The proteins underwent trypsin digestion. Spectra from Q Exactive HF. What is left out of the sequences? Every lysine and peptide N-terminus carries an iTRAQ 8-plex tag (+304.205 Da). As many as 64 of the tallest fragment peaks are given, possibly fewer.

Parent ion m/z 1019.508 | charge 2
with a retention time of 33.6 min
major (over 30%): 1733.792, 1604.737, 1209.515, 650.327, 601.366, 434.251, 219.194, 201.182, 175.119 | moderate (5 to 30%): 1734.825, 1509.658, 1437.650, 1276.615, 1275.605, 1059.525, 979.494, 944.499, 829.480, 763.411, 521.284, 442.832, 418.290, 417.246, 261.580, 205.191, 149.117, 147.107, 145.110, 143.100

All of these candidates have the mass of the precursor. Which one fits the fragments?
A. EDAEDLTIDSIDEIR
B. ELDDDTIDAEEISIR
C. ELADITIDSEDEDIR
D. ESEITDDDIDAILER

D (ESEITDDDIDAILER). Ion types: b and y; matched: 4 for A, 3 for B, 3 for C and 15 for D.

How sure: near certain, 99%
Annotation:
  175.119 y1
  417.246 y3
  434.251 b1
  521.284 b2
  601.366 y5
  650.327 b3
  763.411 b4
  829.480 y7
  944.499 y8
  979.494 b6
  1059.525 y9
  1275.605 y11
  1276.615 y11+i
  1437.650 b10
  1604.737 y14
  1734.825 b13